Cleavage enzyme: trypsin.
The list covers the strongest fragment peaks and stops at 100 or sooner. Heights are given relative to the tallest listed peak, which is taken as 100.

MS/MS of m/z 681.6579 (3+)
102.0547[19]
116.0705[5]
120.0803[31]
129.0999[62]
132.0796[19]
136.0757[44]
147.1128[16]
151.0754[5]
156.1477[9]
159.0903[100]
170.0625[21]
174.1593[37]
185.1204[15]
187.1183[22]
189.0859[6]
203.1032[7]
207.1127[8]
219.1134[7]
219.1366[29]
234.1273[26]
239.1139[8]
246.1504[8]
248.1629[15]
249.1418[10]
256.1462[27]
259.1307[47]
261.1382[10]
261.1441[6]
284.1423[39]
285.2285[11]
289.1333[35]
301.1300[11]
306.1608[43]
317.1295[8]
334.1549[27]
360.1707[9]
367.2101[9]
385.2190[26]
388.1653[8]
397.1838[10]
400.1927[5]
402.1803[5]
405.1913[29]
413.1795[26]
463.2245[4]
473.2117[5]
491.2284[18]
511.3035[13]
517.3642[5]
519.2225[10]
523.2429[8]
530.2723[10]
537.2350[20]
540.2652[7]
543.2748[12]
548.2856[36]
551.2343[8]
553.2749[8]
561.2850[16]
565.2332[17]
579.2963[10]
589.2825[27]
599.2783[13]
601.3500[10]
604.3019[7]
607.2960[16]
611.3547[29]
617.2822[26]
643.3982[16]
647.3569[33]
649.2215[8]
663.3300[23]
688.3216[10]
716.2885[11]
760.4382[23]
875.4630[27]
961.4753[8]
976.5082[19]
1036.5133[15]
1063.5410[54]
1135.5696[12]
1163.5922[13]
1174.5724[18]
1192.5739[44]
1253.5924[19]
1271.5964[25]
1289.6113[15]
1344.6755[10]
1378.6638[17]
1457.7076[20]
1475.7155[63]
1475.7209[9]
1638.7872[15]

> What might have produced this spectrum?
WFAYPWESTDIVYHTK (near certain)

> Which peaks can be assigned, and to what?
102.0547 immonium E; 116.0705 y2-NH3 2+; 120.0803 immonium F; 136.0757 immonium Y; 147.1128 y1; 159.0903 immonium W; 189.0859 ST internal; 219.1134 FA internal; 239.1139 HT internal; 248.1629 y2; 301.1300 YH internal; 306.1608 a2; 334.1549 b2; 367.2101 y3-H2O; 385.2190 y3; 402.1803 YHT internal; 405.1913 b3; 413.1795 PWE internal; 530.2723 y4-H2O; 548.2856 y4; 647.3569 y5; 716.2885 PWESTD internal; 760.4382 y6; 875.4630 y7; 976.5082 y8; 1063.5410 y9; 1174.5724 y10-H2O; 1192.5739 y10; 1378.6638 y11; 1457.7076 y12-H2O; 1475.7155 y12; 1638.7872 y13